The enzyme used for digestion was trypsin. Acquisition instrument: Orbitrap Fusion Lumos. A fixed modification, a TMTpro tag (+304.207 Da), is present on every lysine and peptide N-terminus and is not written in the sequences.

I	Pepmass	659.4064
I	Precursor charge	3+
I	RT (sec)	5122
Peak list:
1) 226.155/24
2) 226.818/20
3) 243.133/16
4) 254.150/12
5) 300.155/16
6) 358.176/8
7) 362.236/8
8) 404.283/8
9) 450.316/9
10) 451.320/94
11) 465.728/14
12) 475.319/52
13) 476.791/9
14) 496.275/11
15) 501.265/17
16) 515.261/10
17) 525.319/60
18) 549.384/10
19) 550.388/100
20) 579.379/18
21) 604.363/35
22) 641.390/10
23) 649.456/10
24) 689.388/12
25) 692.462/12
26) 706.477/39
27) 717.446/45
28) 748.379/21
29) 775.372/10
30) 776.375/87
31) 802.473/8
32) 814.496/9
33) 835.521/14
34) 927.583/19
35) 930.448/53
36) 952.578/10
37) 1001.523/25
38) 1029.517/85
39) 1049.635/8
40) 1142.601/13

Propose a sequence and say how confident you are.
VAELPLPPYIQK, 99%

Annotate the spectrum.
internal-PPY: 358.176
b1: 404.283
y1: 451.320
b2: 475.319
y5^2+: 476.791
y6^2+: 525.319
y2: 579.379
b3: 604.363
y3: 692.462
b4: 717.446
b5: 814.496
b6: 927.583
y5: 952.578
y6: 1049.635

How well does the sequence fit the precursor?
The calculated m/z is 659.4074, so the error is -1.5 ppm.

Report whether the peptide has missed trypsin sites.
None were missed.

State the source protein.
S-adenosylmethionine:tRNA ribosyltransferase-isomerase (queA, Q6MKY9), residues 130 to 141.